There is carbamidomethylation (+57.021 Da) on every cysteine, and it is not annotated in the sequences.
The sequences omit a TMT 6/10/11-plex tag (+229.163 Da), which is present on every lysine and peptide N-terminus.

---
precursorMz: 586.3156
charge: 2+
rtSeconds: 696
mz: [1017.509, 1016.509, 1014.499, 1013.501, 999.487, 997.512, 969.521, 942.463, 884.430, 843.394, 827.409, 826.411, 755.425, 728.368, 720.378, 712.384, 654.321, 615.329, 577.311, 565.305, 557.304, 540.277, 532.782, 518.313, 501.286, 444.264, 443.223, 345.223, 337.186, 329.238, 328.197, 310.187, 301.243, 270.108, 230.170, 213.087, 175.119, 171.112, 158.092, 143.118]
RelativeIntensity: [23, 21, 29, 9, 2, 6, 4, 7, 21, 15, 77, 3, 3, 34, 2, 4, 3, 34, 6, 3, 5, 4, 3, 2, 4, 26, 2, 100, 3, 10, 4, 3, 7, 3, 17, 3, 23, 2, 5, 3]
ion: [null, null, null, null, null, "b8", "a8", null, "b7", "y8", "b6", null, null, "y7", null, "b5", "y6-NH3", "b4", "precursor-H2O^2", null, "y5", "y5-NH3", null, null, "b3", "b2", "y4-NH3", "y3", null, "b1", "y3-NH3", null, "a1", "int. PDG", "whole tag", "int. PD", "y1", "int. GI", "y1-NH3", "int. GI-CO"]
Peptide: VDGNPDGIR (confident)
Error: -2.5 ppm; Explained intensity: 79%; Bond coverage: 8 of 8; Source protein: Putative hmp1 protein (CTHT_0051240, G0SDC0); Location: 93-101; Measured neutral mass: 1170.617 Da; Order not shown by the fragments: none

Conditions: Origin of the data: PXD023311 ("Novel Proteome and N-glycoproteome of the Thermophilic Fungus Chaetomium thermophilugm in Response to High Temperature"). The biological source of the sample is Thermochaetoides thermophila. Sample conditions: strain: CGMCC 3.17990; material: mycelium; medium: CCM medium; time: 3 days growth; temperature: 30, 50 and 55 °C mixed in one TMT set; fraction: 4. Digestion: trypsin. How were the spectra acquired? On Q Exactive Plus, using HCD.